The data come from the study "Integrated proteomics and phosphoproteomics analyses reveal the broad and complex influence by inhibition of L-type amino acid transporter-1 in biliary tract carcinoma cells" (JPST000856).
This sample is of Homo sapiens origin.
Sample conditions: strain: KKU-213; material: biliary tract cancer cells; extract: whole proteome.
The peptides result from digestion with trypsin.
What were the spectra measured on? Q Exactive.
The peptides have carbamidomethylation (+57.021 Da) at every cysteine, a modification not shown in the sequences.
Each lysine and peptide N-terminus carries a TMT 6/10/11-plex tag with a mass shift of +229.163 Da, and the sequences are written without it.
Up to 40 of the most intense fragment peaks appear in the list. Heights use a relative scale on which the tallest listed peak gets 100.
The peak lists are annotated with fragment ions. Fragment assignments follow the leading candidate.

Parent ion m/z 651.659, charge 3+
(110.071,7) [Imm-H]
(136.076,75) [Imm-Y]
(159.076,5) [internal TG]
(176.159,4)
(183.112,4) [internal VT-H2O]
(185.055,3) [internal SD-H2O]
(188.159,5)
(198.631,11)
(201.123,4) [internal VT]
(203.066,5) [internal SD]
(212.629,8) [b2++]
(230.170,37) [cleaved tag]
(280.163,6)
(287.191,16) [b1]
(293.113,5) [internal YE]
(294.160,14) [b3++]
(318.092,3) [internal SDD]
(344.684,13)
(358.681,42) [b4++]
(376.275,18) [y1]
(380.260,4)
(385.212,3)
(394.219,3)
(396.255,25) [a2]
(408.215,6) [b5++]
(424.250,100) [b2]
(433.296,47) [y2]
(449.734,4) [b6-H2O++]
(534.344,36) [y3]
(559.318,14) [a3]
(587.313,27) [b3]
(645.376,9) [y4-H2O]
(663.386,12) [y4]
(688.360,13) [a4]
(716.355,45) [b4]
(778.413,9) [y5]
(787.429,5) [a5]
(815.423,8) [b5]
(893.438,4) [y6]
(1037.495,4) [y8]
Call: GHYEVTGSDDETGK
Certainty: 0.99
PTMs: only the fixed ones
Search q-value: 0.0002
Residues the ladder does not order: G7-S8